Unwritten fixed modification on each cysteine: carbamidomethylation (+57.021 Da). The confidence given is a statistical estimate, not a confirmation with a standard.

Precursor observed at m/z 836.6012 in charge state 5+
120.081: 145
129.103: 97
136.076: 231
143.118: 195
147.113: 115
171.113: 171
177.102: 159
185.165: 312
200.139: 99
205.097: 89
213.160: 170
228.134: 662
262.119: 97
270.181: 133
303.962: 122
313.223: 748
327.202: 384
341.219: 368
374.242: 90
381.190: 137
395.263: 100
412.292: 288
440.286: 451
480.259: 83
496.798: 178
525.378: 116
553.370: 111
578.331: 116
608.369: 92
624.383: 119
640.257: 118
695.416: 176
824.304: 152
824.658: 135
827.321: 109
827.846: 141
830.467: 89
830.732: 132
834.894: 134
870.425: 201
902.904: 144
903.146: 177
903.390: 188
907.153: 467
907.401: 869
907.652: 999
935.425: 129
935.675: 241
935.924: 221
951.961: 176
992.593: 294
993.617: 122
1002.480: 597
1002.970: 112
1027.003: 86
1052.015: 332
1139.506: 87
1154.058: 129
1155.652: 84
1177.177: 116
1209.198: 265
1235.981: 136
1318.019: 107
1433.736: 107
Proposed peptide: LGGIVLPNDGQCHLENNMYTMSHYYDYPSIAHLVQK at M+1
Assignment confidence: 0.80
Close rivals: something else (prob. 0.20)
Labelled peaks:
m/z 147.11: y1+
m/z 374.24: y3+
m/z 624.38: y5+
m/z 695.42: y6+
m/z 992.59: y9+
m/z 496.80: y9++
m/z 1155.65: y10+
m/z 578.33: y10++
m/z 1433.74: y12+
m/z 1027.00: y17++
m/z 1209.20: y30+++
m/z 171.11: b2+
m/z 228.13: b3+
m/z 341.22: b4+
m/z 440.29: b5+
m/z 553.37: b6+
m/z 129.10: y1-H2O+
m/z 143.12: a2+
m/z 200.14: a3+
m/z 313.22: a4+
m/z 412.29: a5+
m/z 525.38: a6+
m/z 270.18: int GIV
m/z 327.20: int GGIV
m/z 136.08: immonium Y

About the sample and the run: Sample organism: Homo sapiens. Sample details: run type: blank. The protease used was trypsin. Acquisition details: instrument Q Exactive HF, fragmentation HCD.